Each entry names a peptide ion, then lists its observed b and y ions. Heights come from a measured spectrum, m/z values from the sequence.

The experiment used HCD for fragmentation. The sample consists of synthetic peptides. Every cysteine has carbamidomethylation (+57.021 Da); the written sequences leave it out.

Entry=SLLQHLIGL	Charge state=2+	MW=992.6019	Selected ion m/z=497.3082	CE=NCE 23
#Ion m/z;rel. int.;annotation
132.102;230;y_1
189.123;970;y_2
201.123;450;b_2
302.207;70;y_3
314.207;60;b_3
346.708;70;b_6++
397.250;170;y_7++
403.250;50;b_7++
431.761;60;b_8++
453.792;30;y_8++
552.350;90;y_5
579.325;60;b_5
680.409;140;y_6
692.409;340;b_6
793.493;720;y_7
805.493;1000;b_7
862.515;230;b_8

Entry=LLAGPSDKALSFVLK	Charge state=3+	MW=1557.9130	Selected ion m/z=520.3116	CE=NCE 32
#Ion m/z;rel. int.;annotation
147.113;160;y_1
227.175;260;b_2
260.197;180;y_2
298.213;20;b_3
359.265;30;y_3
506.334;30;y_4
554.324;20;y_10++
593.366;60;y_5
602.850;220;y_11++
631.361;320;y_12++
666.880;1000;y_13++
706.450;50;y_6
723.422;210;y_14++
777.487;90;y_7
853.478;10;b_9
905.582;50;y_8
1020.609;30;y_9
1107.641;30;y_10
1204.694;10;y_11

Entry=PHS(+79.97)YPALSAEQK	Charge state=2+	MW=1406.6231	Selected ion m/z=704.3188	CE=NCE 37
#Ion m/z;rel. int.;annotation
147.113;150;y_1
235.119;1000;b_2
275.171;120;y_2
402.117;60;b_3
404.214;60;y_3
422.232;30;y_8++
467.197;230;b_8++
475.251;130;y_4
562.283;210;y_5
565.181;30;b_4
675.367;80;y_6
733.271;50;b_6
746.404;50;y_7
843.457;400;y_8
1006.520;100;y_9
1133.466;20;b_10
1173.519;20;y_10

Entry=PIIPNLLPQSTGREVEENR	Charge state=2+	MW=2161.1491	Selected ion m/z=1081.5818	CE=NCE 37
#Ion m/z;rel. int.;annotation
175.119;250;y_1
211.144;1000;b_2
289.162;370;y_2
324.228;110;b_3
418.204;170;y_3
646.315;90;y_5
648.408;100;b_6
701.339;190;y_12++
757.882;80;y_13++
814.424;100;y_14++
919.971;620;y_16++
976.513;190;y_17++
1401.672;90;y_12
1838.936;100;y_16

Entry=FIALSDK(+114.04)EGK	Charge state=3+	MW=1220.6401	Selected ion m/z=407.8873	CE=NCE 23
#Ion m/z;rel. int.;annotation
147.113;100;y_1
204.134;210;y_2
261.160;470;b_2
288.161;40;y_4++
332.197;150;b_3
333.177;140;y_3
345.674;20;y_5++
445.733;300;y_7++
481.251;1000;y_8++
537.793;140;y_9++
575.315;120;y_4
690.342;130;y_5
777.374;950;y_6
890.458;80;y_7

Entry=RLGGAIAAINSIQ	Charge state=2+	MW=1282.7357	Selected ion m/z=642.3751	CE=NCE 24
#Ion m/z;rel. int.;annotation
147.076;1000;y_1
260.160;210;y_2
347.193;70;y_3
355.719;70;b_8++
412.261;190;b_9++
455.272;30;b_5
461.235;100;y_4
469.283;110;b_10++
512.799;530;b_11++
568.357;110;b_6
569.341;60;b_12++
574.320;50;y_5
639.394;120;b_7
645.357;20;y_6
710.431;210;b_8
716.394;30;y_7
823.515;370;b_9
937.558;150;b_10
957.536;10;y_10
1024.590;320;b_11
1137.674;750;b_12

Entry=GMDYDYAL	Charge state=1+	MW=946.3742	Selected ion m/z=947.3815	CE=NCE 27
#Ion m/z;rel. int.;annotation
189.069;260;b_2
203.139;180;y_2
304.096;1000;b_3
366.202;90;y_3
467.159;410;b_4
582.186;680;b_5
745.250;420;b_6
816.287;320;b_7

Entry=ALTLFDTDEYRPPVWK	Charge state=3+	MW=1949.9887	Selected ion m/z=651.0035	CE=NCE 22
#Ion m/z;rel. int.;annotation
147.113;20;y_1
185.128;300;b_2
286.176;210;b_3
333.192;20;y_2
399.260;50;b_4
473.269;20;y_7++
529.313;10;y_4
537.790;20;y_8++
546.329;20;b_5
595.304;10;y_9++
626.366;20;y_5
645.828;60;y_10++
703.341;250;y_11++
776.875;1000;y_12++
833.417;370;y_13++
883.941;920;y_14++
940.483;10;y_15++

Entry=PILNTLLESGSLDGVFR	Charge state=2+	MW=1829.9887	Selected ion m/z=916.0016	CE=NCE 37
#Ion m/z;rel. int.;annotation
175.119;200;y_1
211.144;630;b_2
322.187;90;y_2
324.228;180;b_3
421.256;30;y_3
438.271;120;b_4
478.277;1000;y_4
539.319;90;b_5
593.304;80;y_5
652.403;20;b_6
706.388;40;y_6
793.420;60;y_7
850.442;170;y_8
937.474;410;y_9
1066.516;390;y_10
1179.600;480;y_11
1292.684;230;y_12
1393.732;160;y_13
1507.775;200;y_14
1620.859;140;y_15

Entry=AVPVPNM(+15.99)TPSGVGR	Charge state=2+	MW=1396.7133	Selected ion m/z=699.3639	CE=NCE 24
#Ion m/z;rel. int.;annotation
171.113;30;b_2
268.166;70;b_3
367.234;50;b_4
516.251;640;y_10++
572.315;20;y_6
614.311;1000;y_12++
663.845;10;y_13++
1031.494;290;y_10
1130.562;10;y_11
1227.615;50;y_12

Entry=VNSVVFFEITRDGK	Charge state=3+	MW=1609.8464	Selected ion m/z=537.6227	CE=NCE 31
#Ion m/z;rel. int.;annotation
147.113;110;y_1
204.134;290;y_2
214.119;410;b_2
301.151;340;b_3
319.161;70;y_3
345.201;30;y_6++
400.219;110;b_4
409.722;50;y_7++
475.262;70;y_4
483.256;250;y_8++
556.790;560;y_9++
576.310;250;y_5
606.325;1000;y_10++
646.356;20;b_6
646.854;20;b_11++
655.859;220;y_11++
689.394;280;y_6
699.375;700;y_12++
704.367;30;b_12++
756.396;460;y_13++
818.437;400;y_7
965.505;490;y_8
1112.573;420;y_9
1211.642;180;y_10

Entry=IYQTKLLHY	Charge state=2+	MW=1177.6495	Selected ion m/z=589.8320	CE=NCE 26
#Ion m/z;rel. int.;annotation
182.081;83;y_1
277.155;375;b_2
319.140;333;y_2
405.213;167;b_3
432.224;83;y_3
451.758;458;y_7++
499.295;583;b_8++
506.261;83;b_4
533.290;1000;y_8++
545.308;125;y_4
673.403;167;y_5
747.440;125;b_6
774.451;583;y_6
860.524;250;b_7
902.509;833;y_7
997.583;42;b_8
1065.573;208;y_8